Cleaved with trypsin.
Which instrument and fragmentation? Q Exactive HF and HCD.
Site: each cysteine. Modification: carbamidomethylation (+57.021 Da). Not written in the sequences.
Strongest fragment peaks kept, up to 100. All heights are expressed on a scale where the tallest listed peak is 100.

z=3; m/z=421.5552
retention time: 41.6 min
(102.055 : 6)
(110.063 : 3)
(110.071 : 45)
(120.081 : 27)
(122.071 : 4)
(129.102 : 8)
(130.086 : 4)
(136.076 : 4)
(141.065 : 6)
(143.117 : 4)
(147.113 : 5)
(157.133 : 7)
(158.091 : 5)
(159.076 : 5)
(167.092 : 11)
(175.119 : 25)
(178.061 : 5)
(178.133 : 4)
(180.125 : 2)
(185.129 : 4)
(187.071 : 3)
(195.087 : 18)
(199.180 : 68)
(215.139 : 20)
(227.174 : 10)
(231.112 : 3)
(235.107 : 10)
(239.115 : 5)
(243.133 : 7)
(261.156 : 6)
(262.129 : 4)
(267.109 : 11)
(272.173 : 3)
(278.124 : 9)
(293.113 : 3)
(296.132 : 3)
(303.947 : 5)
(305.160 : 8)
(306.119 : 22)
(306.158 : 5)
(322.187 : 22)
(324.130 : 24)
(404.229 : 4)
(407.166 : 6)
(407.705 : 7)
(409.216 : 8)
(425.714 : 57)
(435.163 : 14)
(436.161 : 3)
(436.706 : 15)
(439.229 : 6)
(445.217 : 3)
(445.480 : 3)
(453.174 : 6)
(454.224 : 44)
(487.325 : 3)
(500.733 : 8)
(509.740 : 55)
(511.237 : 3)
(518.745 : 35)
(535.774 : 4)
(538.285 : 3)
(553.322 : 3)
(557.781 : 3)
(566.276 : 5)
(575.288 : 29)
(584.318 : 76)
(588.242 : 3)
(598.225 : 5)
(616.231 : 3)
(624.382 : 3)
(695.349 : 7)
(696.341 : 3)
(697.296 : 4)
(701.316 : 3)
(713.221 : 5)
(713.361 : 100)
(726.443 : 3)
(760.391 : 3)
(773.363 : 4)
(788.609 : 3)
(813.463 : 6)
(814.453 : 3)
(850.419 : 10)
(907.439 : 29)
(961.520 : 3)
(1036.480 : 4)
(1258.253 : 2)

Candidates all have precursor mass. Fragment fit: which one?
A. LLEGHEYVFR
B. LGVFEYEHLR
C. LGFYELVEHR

(A)
Matched b and y ions stand at 12 for A, 2 for B and 2 for C.

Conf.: secure
Peak labels: 102.055: immonium E; 110.071: immonium H; 120.081: immonium F; 136.076: immonium Y; 158.091: y1-NH3; 159.076: int(EG-CO); 167.092: int(GH-CO); 175.119: y1; 187.071: int(EG); 195.087: int(GH); 199.180: a2; 215.139: int(LE-CO); 227.174: b2; 239.115: int(HE-CO); 243.133: int(LE); 267.109: int(HE); 293.113: int(EY); 305.160: y2-NH3; 306.119: int(EGH-H2O); 322.187: y2; 324.130: int(EGH); 404.229: y3-NH3; 425.714: y6 2+; 445.217: y7-H2O 2+; 453.174: int(EGHE); 454.224: y7 2+; 509.740: y8-H2O 2+; 518.745: y8 2+; 566.276: y9-H2O 2+; 575.288: y9 2+; 584.318: y4; 695.349: y5-H2O; 713.361: y5; 850.419: y6; 907.439: y7; 1036.480: y8